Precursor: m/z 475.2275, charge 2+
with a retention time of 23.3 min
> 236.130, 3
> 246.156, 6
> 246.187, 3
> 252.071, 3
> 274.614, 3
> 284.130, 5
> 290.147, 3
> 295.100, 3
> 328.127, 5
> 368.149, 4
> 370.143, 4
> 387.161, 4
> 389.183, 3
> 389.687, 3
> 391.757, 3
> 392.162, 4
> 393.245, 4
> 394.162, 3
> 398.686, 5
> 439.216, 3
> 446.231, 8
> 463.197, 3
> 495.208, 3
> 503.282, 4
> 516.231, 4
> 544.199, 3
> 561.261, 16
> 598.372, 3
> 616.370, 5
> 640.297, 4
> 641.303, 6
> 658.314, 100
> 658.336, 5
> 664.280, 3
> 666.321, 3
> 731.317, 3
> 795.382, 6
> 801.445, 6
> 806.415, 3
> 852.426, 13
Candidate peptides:
- PGHPDAEAR [very high]
Precursor error: -0.9 ppm; Share of listed intensity explained: 49%; Bonds covered: 4 of 8; Source protein: D-galactose/methyl-galactoside binding periplasmic protein MglB (mglB, P0AEE5); Protein's organism: Escherichia coli; Peptide ends: one end was not made by the enzyme; Order not shown by the fragments: P1-H3, A6-E7, A8-R9
Annotation: 658.31 is y_6, 561.26 is y_5, 446.23 is y_4, 246.16 is y_2, 389.18 is y_7-H2O(2+)

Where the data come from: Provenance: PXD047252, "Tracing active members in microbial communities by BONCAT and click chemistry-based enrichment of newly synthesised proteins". Species listed for the study: Saccharomyces cerevisiae and Escherichia coli str. K-12 substr. W3110. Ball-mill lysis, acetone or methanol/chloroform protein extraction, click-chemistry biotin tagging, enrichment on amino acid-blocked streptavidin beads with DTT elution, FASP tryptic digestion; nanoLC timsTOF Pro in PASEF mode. Sample conditions: extract: newly synthesised protein eluate (amino acid-blocked streptavidin beads). The peptides result from digestion with trypsin. Spectra were acquired on Bruker Daltonics timsTOF series.